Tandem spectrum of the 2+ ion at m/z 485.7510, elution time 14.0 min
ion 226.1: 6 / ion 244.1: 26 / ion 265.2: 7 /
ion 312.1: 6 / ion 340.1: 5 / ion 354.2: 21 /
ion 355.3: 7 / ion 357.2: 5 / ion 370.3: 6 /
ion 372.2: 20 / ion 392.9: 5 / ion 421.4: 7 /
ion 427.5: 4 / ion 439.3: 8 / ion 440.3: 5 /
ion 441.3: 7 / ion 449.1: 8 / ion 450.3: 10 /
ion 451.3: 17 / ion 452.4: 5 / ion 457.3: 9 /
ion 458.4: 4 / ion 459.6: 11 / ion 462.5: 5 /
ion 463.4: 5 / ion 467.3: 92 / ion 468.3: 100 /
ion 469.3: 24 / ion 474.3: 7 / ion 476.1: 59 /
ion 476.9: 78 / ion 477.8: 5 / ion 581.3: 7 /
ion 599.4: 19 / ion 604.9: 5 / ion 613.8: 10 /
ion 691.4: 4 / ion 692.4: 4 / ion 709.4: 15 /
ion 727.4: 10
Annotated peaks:
| m/z | ion |
|---|---|
| 226.1 | b2-18 |
| 244.1 | b2 or y2 |
| 354.2 | b3-18 |
| 372.2 | y3 or b3 |
| 421.4 | y7^2 |
| 467.3 | b4-18 |
| 468.3 | b4-17 |
| 476.9 | parent-18^2 |
| 581.3 | b5-18 |
| 599.4 | y5 |
| 709.4 | b6-18 |
| 727.4 | b6 or y6 |
Putative peptide: ENQLNQPK
Estimated probability: 0.99
Monoisotopic mass: 969.4880 Da
Error: -0.5 ppm
Taxon: Clostridioides difficile
Measured neutral mass: 969.487 Da
Order not shown by the fragments: N2-Q3, L4-K8

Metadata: The sample was prepared from Clostridioides difficile 630. Conditions of this sample: strain: 630Δerm; material: cells; extract: cytosolic protein fraction; medium: brain heart infusion (BHI) complex medium; time: late exponential phase; internal standard: 15N-labelled cells grown on 15N-CDCM. Protein digestion was performed with trypsin. Instrument used: LTQ Orbitrap Velos. Fragmentation used: CID. Fragment tolerance: 0.5 m/z.